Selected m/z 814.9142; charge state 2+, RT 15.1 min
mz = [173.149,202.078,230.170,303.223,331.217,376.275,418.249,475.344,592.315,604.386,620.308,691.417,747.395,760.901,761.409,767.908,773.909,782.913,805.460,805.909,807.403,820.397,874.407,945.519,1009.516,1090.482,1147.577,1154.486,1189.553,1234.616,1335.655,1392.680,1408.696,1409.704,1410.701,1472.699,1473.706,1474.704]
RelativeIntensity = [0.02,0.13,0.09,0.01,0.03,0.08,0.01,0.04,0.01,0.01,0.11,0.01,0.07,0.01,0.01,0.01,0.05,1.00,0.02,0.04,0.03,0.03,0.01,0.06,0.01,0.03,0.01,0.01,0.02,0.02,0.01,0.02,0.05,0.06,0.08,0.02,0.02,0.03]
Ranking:
  (+229.16)-TSSDGM(+15.99)NSEVK(+229.16) (0.99)
Error: +0.6 ppm; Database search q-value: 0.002; Measured neutral mass: 1627.814 Da; Order not shown by the fragments: S3-D4, G5-M6
Peak identities: 230.170 [intact tag], 303.223 [a1], 331.217 [b1], 376.275 [y1], 418.249 [b2], 475.344 [y2], 592.315 [a4], 604.386 [y3], 620.308 [b4], 691.417 [y4], 782.913 [parent-CH4SO^2+], 805.460 [y5], 805.909 [parent-H2O^2+], 874.407 [b7-CH4SO], 945.519 [y7-CH4SO], 1009.516 [y7], 1090.482 [b9-CH4SO], 1147.577 [y9-CH4SO], 1154.486 [b9], 1189.553 [b10-CH4SO], 1234.616 [y10-CH4SO]

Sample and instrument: Sample organism: Chryseobacterium sp. P567. Sample conditions: strain: WX1; material: cells; time: 24 h; medium: doxycycline degradation medium. The peptides come from proteins digested with trypsin. Instrument: Orbitrap Exploris 480; fragmentation: HCD.